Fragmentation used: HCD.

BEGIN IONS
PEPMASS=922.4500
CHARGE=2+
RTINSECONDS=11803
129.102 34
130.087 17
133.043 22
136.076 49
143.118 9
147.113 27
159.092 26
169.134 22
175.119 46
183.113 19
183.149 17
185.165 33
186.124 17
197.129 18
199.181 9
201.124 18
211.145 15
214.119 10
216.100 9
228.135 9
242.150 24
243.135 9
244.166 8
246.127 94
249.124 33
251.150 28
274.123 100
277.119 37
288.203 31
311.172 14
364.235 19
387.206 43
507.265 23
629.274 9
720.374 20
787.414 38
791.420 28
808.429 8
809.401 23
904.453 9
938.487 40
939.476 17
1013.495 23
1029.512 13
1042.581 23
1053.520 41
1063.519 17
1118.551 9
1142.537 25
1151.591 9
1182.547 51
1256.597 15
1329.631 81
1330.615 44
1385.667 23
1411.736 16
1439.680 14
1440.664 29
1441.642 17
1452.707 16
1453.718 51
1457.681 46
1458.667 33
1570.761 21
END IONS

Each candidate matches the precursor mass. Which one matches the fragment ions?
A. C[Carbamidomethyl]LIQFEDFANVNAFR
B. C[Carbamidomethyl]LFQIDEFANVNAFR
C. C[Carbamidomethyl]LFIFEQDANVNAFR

A, sequence C[Carbamidomethyl]LIQFEDFANVNAFR.

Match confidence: 99%
Ions assigned:
  175.12 y1
  507.27 y4
  720.37 y6
  791.42 y7
  938.49 y8
  1053.52 y9
  1182.55 y10
  1329.63 y11
  1457.68 y12
  1570.76 y13
  274.12 b2
  387.21 b3
  1439.68 y12-H2O
  1440.66 y12-NH3
  133.04 a1
  246.13 a2
  186.12 int(NV-CO)
  214.12 int(NV)
  242.15 int(IQ)
  249.12 int(FE-CO)
  277.12 int(FE)